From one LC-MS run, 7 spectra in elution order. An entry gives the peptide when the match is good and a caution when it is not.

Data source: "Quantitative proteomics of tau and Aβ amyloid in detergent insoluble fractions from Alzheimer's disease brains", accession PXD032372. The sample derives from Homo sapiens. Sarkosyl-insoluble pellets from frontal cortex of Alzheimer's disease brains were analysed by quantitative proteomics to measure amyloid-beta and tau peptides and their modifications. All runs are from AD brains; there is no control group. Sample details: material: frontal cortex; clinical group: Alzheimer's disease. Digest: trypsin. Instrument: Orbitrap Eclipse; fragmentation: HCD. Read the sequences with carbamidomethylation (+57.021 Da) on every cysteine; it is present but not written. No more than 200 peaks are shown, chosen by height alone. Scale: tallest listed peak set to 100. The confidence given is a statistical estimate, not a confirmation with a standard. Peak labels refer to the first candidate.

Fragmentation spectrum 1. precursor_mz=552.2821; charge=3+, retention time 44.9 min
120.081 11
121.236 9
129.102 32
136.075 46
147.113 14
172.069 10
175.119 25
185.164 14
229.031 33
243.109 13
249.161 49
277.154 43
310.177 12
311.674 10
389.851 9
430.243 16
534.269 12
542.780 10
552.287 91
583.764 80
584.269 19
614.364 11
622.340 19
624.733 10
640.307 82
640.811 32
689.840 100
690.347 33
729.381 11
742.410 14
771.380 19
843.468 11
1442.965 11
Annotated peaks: 136.075: imm(Y) | 175.119: y1 | 249.161: a2 | 277.154: b2 | 311.674: y5^2 | 534.269: y4-NH3 | 583.764: y11^2 | 584.269: y11^2+i | 622.340: y5 | 640.307: y12^2 | 640.811: y12^2+i | 689.840: y13^2 | 690.347: y13^2+i | 771.380: y14^2
Best hit: LYVIGGSNNDAGYRR
Est. probability: 0.90
Modified residues: none
Formula: C71H111N23O23
Precursor error: +1.3 ppm
Intensity explained: 63%
Taxon: Homo sapiens

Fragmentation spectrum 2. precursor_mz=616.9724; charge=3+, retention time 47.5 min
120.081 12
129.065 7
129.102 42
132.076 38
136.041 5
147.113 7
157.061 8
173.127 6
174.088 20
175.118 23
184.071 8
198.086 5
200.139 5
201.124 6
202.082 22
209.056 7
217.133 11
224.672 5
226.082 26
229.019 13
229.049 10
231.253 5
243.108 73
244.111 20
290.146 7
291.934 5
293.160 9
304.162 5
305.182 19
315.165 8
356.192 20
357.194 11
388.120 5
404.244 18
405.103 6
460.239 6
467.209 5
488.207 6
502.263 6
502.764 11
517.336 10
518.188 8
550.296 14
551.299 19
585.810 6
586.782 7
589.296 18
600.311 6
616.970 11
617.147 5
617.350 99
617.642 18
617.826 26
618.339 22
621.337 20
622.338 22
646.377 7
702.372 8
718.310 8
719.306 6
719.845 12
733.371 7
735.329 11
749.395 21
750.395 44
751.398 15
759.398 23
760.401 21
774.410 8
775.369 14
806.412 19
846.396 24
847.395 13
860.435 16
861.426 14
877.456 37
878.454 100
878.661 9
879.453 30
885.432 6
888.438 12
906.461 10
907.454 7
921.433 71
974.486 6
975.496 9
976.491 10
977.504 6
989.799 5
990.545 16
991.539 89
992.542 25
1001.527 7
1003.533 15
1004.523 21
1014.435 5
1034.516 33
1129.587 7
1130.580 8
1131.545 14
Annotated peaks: 120.081: imm(F) | 175.118: y1 | 290.146: y2 | 488.207: b4 | 502.263: y9^2 | 589.296: y5 | 616.970: prec^3 | 702.372: y6 | 718.310: b6 | 759.398: y7 | 760.401: y7+i | 846.396: b7 | 847.395: b7+i | 906.461: y8 | 1003.533: y9
Best hit: SREDETKPFGLAVEDR
Est. probability: 0.90
Modified residues: none
Formula: C78H125N23O29
Precursor error: -3.2 ppm
Intensity explained: 12%
Taxon: Homo sapiens
Another precursor seems to contribute: NQIQQAFVER/2 at m/z 616.82, with 243.108: b2 | 304.162: y2 | 356.192: b3 | 550.296: y4 | 621.337: y5 | 749.395: y6 | 877.456: y7

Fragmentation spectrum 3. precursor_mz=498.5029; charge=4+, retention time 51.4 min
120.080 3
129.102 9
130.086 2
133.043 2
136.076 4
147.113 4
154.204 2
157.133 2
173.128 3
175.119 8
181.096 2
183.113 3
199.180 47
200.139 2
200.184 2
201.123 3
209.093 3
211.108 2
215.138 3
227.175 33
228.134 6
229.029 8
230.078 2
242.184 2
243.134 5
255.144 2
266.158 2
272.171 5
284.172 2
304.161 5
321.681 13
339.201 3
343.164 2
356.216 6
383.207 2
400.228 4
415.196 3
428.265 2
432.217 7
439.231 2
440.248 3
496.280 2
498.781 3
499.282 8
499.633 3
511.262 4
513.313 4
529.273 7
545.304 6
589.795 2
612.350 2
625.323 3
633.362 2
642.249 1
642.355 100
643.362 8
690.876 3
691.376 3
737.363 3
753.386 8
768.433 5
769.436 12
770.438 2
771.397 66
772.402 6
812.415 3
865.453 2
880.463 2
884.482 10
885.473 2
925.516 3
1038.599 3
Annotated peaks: 133.043: imm(C(cam)) | 175.119: y1 | 242.184: b2 | 255.144: y2-NH3 | 272.171: y2 | 321.681: y5^2 | 383.207: y3-NH3 | 400.228: y3 | 428.265: b3 | 511.262: y4-H2O | 529.273: y4 | 589.795: b9^2 | 625.323: y5-NH3 | 642.355: y5 | 643.362: y5+i
Best hit: LKWPHEQVCNGLEQPR
Est. probability: 0.99
Modified residues: only the fixed ones
Formula: C87H135N27O25S
Precursor error: -0.9 ppm
Intensity explained: 32%
Taxon: Homo sapiens
Another precursor seems to contribute: LLEPLQER/2 at m/z 499.29, with 227.175: b2 | 304.161: y2 | 356.216: b3 | 432.217: y3 | 545.304: y4 | 771.397: y6 | 884.482: y7

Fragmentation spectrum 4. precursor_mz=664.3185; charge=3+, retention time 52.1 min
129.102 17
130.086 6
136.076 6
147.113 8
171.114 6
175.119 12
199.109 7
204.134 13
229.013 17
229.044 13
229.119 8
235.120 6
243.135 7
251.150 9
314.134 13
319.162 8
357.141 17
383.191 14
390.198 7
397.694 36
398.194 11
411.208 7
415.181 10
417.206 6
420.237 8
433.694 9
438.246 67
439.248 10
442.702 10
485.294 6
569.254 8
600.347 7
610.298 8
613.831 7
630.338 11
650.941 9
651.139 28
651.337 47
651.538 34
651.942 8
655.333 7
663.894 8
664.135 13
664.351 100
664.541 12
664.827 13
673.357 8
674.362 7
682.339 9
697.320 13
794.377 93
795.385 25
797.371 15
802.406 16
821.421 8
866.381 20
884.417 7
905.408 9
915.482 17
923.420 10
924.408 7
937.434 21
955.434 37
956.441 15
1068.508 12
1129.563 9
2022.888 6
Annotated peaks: 129.102: y1-H2O | 130.086: y1-NH3 | 147.113: y1 | 171.114: a2 | 199.109: b2 | 204.134: y2 | 229.119: internal LD | 235.120: internal PH | 243.135: internal LE | 314.134: internal PTD | 357.141: internal PSGD | 383.191: internal DPGL | 397.694: y8^2 | 398.194: y8^2+i | 415.181: b4 | 420.237: y4-H2O | 438.246: y4 | 439.248: y4+i | 569.254: b6 | 610.298: y6 | 682.339: b7 | 697.320: y7 | 794.377: y8 | 795.385: y8+i | 797.371: b8 | 866.381: b9-H2O | 905.408: y9-H2O | 923.420: y9 | 937.434: b10-H2O | 955.434: b10 | 956.441: b10+i | 1068.508: b11
Best hit: TPTDPGLDSALEPSGDPHGK
Est. probability: 0.95
Modified residues: none
Formula: C84H131N23O33
Precursor error: +2.9 ppm
Intensity explained: 53%
Taxon: Homo sapiens

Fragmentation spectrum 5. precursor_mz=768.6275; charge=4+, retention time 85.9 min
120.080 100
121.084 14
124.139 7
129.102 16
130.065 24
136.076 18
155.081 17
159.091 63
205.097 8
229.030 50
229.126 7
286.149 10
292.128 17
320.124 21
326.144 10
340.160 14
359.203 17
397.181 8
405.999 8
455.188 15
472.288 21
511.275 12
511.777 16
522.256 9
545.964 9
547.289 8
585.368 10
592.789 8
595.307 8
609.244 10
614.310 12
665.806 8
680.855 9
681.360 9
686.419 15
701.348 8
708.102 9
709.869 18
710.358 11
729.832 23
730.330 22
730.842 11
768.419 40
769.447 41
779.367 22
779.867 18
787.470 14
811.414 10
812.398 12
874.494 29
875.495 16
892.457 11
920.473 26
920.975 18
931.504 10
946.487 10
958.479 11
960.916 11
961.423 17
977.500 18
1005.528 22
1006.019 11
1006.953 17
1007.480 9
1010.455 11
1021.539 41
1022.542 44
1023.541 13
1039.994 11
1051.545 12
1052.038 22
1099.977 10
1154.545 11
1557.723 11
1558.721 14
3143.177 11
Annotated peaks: 136.076: imm(Y) | 159.091: imm(W) | 326.144: internal PGGGG | 359.203: y3 | 455.188: internal PGGGGE | 472.288: y4 | 585.368: y5 | 595.307: y10^2 | 665.806: b11^2 | 680.855: y13^2 | 681.360: y13^2+i | 686.419: y6 | 729.832: b12^2 | 730.330: b12^2+i | 779.367: b13^2 | 779.867: b13^2+i | 787.470: y7 | 874.494: y8 | 875.495: y8+i | 1557.723: b13 | 1558.721: b13+i
Best hit: SCHQGLAYHYLQVPGGGGEWSTTLLSPR
Est. probability: 0.90
Modified residues: only the fixed ones
Formula: C136H203N39O41S
Precursor error: +2.9 ppm
Intensity explained: 28%
Taxon: Homo sapiens

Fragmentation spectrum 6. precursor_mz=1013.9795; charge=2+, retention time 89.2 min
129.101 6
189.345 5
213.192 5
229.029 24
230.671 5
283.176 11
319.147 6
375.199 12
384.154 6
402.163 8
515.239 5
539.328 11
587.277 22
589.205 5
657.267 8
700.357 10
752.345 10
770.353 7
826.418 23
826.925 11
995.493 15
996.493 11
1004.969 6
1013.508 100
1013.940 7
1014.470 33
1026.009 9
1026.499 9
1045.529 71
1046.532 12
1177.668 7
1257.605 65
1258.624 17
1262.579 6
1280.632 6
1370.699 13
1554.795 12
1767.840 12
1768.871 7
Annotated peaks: 375.199: y3 | 587.277: y5 | 657.267: b7 | 700.357: y6 | 752.345: b8-H2O | 770.353: b8 | 826.418: y15^2 | 826.925: y15^2+i | 1004.969: prec-H2O^2 | 1045.529: y9 | 1046.532: y9+i | 1257.605: y11 | 1370.699: y12 | 1554.795: y14
Best hit: ASCGPPSLPDPTFLPDAER
Est. probability: 0.90
Modified residues: only the fixed ones
Formula: C88H135N23O30S
Precursor error: -1.1 ppm
Intensity explained: 46%
Taxon: Homo sapiens

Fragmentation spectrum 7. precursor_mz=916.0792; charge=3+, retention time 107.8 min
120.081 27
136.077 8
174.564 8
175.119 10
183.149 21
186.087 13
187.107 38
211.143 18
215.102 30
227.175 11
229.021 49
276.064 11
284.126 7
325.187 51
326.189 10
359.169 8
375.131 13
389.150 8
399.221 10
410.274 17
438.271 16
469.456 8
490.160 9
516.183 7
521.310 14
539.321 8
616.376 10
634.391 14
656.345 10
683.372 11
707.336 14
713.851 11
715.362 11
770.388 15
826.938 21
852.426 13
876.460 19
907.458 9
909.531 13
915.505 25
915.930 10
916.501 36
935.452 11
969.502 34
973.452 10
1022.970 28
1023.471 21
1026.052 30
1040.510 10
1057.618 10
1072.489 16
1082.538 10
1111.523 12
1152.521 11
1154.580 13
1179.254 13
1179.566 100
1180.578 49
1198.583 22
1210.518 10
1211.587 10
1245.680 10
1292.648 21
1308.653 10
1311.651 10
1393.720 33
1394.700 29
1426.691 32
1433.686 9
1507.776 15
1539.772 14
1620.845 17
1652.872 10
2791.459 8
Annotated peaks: 120.081: imm(F) | 187.107: a2 | 215.102: b2 | 616.376: y5 | 1022.970: y17^2 | 1023.471: y17^2+i | 1072.489: y18^2 | 1152.521: y19^2 | 1292.648: y11
Best hit: DVLDCVVDEM[Oxidation]DFSTMELDEALRK
Est. probability: 0.55
Runners-up: DVLDCVVDEMDFSTM[Oxidation]ELDEALRK (0.35)
Taxon: Homo sapiens